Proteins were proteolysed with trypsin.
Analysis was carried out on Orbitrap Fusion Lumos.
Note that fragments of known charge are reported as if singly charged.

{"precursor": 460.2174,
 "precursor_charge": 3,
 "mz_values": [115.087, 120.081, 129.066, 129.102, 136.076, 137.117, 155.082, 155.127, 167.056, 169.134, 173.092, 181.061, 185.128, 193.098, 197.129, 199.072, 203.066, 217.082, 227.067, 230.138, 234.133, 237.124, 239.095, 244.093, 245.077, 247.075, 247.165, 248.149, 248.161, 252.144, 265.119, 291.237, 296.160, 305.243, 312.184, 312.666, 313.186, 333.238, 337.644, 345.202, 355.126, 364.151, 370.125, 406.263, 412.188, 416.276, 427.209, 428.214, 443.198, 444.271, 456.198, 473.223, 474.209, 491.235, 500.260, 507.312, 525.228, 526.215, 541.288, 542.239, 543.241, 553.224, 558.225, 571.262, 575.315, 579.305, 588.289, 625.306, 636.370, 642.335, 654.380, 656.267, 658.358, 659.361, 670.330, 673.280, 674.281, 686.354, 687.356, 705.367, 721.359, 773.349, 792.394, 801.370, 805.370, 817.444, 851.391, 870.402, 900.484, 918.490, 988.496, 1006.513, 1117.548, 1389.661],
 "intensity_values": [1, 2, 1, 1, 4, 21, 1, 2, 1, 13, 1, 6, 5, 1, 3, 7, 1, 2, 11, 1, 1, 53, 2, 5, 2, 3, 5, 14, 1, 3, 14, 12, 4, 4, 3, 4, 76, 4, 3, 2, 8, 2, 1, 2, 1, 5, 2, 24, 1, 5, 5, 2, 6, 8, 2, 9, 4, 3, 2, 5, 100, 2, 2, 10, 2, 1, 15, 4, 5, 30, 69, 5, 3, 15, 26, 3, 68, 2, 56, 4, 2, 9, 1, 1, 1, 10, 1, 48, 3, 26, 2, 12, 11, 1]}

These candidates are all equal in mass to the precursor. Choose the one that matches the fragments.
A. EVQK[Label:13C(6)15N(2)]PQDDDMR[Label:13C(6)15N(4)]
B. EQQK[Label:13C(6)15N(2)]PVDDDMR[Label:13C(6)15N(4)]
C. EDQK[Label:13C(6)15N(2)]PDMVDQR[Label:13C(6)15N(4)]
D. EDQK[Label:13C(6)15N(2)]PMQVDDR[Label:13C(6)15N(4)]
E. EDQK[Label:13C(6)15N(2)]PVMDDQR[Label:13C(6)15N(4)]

E. A count of matched b and y ions gives 2 for A, 2 for B, 8 for C, 6 for D and 12 for E.

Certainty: 99%
Labelled peaks: 543.24: y4, 313.19: y2, 674.28: y5, 687.36: b6-H2O, 870.40: y7, 428.21: y3, 588.29: b5-H2O, 169.13: internal-PV-CO, 1006.51: y8, 1117.55: y9-NH3, 227.07: b2-H2O, 773.35: y6, 355.13: b3-H2O, 491.24: b4-H2O, 185.13: y1, 656.27: y5-H2O, 244.09: internal-DQ, 525.23: y4-H2O, 333.24: internal-K[Label:13C(6)15N(2)]PV, 296.16: y2-NH3, 705.37: b6, 625.31: y10 2+, 337.64: y5 2+, 247.08: internal-MD, 526.22: y4-NH3, 197.13: internal-PV, 988.50: y8-H2O, 558.23: internal-PVMDD, 217.08: a2, 245.08: b2, 443.20: internal-PVMD